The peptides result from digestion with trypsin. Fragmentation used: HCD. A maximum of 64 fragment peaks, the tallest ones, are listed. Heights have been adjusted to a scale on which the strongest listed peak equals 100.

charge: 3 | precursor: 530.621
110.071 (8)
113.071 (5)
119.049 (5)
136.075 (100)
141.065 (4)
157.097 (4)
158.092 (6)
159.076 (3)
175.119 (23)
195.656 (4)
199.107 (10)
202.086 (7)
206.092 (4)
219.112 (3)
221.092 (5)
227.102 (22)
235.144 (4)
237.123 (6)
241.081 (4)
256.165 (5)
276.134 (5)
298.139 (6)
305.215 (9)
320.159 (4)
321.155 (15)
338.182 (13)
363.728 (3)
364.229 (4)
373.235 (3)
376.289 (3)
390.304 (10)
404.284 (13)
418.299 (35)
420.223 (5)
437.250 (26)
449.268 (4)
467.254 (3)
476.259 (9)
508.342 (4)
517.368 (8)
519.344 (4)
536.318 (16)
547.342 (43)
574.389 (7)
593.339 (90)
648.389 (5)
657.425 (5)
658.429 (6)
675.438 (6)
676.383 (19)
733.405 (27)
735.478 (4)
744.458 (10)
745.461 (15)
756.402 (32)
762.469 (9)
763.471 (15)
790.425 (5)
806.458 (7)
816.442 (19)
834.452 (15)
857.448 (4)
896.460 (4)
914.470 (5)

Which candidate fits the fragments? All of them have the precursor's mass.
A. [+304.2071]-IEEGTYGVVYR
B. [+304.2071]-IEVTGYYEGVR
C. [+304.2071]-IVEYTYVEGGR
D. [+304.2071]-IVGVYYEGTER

Best fit: A

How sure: almost certain, 99%
What each peak is: 136.08 = imm. Y, 141.07 = internal GT-H2O, 157.10 = internal GV, 158.09 = y1-NH3, 159.08 = internal GT, 175.12 = y1, 221.09 = internal YG, 256.17 = internal GVV, 305.22 = tag ion, 320.16 = internal YGV, 321.16 = y2-NH3, 338.18 = y2, 390.30 = a1, 418.30 = b1, 420.22 = y3-NH3, 437.25 = y3, 519.34 = a2, 536.32 = y4, 547.34 = b2, 593.34 = y5, 648.39 = a3, 676.38 = b3, 733.41 = b4, 756.40 = y6, 806.46 = a5, 816.44 = b5-H2O, 834.45 = b5, 857.45 = y7, 896.46 = y8-H2O, 914.47 = y8